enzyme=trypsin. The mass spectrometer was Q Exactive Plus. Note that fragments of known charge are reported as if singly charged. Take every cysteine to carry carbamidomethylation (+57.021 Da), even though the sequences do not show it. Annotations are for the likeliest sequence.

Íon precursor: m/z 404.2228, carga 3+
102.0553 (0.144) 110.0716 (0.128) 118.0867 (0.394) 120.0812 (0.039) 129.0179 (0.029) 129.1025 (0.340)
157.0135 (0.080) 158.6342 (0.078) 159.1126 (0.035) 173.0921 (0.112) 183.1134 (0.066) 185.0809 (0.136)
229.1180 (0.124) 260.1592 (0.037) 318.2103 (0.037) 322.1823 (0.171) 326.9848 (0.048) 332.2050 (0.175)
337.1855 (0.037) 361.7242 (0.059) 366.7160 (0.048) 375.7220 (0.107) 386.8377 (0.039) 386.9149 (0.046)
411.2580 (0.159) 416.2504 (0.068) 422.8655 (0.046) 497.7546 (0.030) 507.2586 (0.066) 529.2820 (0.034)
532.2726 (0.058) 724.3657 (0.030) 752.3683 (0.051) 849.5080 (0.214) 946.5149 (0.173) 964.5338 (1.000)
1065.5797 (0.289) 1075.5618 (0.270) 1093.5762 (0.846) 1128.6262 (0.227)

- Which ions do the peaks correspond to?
  * 118.0867 = y(1)
* 332.2050 = b(6)++
* 375.7220 = b(7)++
* 849.5080 = b(8)
* 964.5338 = b(9)
* 1093.5762 = b(10)
* 229.1180 = y(2)-H2O
* 366.7160 = b(7)-H2O++
* 416.2504 = b(8)-H2O++
* 946.5149 = b(9)-H2O
* 1075.5618 = b(10)-H2O
* 1065.5797 = a(10)
* 102.0553 = Imm-E
* 110.0716 = Imm-H

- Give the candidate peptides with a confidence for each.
  RALKGHSVDEV - near certain, 99%

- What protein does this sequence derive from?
  Chaperone protein HscA (hscA, P0A6Z2), residues 606 to 616.

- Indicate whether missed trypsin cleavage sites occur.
  2 found, after R1 and K4.

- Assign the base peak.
  m/z 964.5338, ion b(9), the first 9 residues (RALKGHSVD), charge 1+.

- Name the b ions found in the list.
  b6, b7, b8, b9 and b10.